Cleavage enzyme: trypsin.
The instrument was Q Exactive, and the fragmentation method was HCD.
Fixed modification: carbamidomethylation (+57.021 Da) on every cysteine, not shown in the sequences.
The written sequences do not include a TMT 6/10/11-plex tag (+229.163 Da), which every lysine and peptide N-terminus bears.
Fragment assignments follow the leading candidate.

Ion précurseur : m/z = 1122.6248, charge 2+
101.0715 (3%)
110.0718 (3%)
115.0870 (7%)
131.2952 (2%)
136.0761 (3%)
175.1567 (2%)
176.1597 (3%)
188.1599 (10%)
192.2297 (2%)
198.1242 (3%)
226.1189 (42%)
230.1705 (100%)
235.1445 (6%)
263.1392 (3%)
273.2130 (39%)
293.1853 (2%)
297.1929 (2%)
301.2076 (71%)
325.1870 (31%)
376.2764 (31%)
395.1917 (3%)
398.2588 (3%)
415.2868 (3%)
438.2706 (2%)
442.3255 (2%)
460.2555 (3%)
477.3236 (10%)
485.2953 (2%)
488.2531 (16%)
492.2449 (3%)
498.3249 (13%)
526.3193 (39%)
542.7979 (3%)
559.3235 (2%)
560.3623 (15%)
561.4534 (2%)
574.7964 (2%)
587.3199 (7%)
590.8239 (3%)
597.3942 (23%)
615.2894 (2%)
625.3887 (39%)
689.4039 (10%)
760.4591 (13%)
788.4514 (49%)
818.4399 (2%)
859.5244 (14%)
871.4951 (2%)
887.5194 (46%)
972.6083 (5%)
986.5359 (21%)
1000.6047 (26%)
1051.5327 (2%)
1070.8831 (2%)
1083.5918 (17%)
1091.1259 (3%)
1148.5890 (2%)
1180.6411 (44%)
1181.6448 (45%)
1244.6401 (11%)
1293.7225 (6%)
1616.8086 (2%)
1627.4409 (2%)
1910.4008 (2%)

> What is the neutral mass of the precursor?
Using (m/z − 1.00728) × 2, the mass is 2243.235 Da.

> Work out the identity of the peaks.
376.2764 -> y(1) | 477.3236 -> y(2) | 1244.6401 -> y(9) | 301.2076 -> b(1) | 398.2588 -> b(2) | 526.3193 -> b(3) | 625.3887 -> b(4) | 788.4514 -> b(5) | 887.5194 -> b(6) | 1000.6047 -> b(7) | 560.3623 -> y(3)-64 | 689.4039 -> y(4)-64 | 986.5359 -> y(7)-64 | 1083.5918 -> y(8)-64 | 1180.6411 -> y(9)-64 | 1293.7225 -> y(10)-64 | 273.2130 -> a(1) | 498.3249 -> a(3) | 597.3942 -> a(4) | 760.4591 -> a(5) | 859.5244 -> a(6) | 972.6083 -> a(7) | 198.1242 -> int PQ-28 | 226.1189 -> int PQ | 235.1445 -> int VY-28 | 263.1392 -> int VY | 325.1870 -> int PQV | 395.1917 -> int PPAE | 488.2531 -> int PQVY | 492.2449 -> int PPPAE | 587.3199 -> int PQVYV | 101.0715 -> Q immonium | 136.0761 -> Y immonium | 230.1705 -> tag ion | 1181.6448 -> y(9)-64 M+1

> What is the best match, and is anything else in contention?
APQVYVLPPPAEEM[Oxidation]TK - 99%

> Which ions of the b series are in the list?
b1, b2, b3, b4, b5, b6 and b7.

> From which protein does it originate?
Ig gamma-2A chain C region secreted form (P01864), residues 233 to 248 (other genes whose proteins hold it: 4).

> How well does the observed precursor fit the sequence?
Calc. m/z 1122.6211, error +3.3 ppm.